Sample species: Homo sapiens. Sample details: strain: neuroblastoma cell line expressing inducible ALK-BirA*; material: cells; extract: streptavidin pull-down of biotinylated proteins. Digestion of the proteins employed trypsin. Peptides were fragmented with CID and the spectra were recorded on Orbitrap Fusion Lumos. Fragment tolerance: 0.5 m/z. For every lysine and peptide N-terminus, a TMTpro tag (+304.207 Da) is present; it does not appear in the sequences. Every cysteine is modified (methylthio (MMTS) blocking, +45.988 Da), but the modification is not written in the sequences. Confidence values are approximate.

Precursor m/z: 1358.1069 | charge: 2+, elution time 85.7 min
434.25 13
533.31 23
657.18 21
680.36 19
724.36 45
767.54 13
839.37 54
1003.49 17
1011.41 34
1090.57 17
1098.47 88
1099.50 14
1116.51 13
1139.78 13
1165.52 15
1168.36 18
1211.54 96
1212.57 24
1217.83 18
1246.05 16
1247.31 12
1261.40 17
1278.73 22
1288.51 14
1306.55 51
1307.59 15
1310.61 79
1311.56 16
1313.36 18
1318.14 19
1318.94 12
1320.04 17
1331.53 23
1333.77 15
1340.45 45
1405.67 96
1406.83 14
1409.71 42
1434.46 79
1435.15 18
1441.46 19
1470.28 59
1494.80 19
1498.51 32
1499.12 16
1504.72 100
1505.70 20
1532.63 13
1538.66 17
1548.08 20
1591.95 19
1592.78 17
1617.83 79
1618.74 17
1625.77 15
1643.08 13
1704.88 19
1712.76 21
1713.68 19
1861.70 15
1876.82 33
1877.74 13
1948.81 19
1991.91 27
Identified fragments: 724.36 [y5]; 839.37 [y6 +D]; 1011.41 [y8 +GD]; 1098.47 [y9 +S]; 1211.54 [y10 +L]; 1310.61 [y11 +V]; 1409.71 [y12 +V]; 1538.66 [y13 +E]; 1625.77 [y14 +S]; 1712.76 [y15 +S]; 1861.70 [y16 +C]; 1948.81 [y17 +S]; 434.25 [b1 +E]; 533.31 [b2 +V]; 680.36 [b3 +F]; 767.54 [b4 +S]; 1003.49 [b6 +SC]; 1090.57 [b7 +S]; 1306.55 [b9 +SE]; 1405.67 [b10 +V]; 1504.72 [b11 +V]; 1617.83 [b12 +L]; 1704.88 [b13 +S]; 1876.82 [b15 +GD]; 1991.91 [b16 +D]; 1288.51 [b9-H2O]; 1099.50 [y9 isotope]; 1212.57 [y10 isotope]; 1307.59 [b9 isotope]; 1311.56 [y11 isotope]; 1406.83 [b10 isotope]; 1505.70 [b11 isotope]; 1618.74 [b12 isotope]; 1713.68 [y15 isotope]; 1877.74 [b15 isotope]
Call: EVFSSCSSEVVLSGDDEEYQR
Estimated probability: 0.99
Could also be: none close
Mods: only the fixed ones; Formula: C107[13C]7H176N26[15N]2O44S2; Monoisotopic mass: 2714.2012 Da; Cleavages seen: 15 of 20; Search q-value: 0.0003; Protein: Neuroblast differentiation-associated protein AHNAK (AHNAK, Q09666); Residues: 103-123; Measured neutral mass: 2714.199 Da; Order not fixed by the main ion series: G14-D15, E17-R21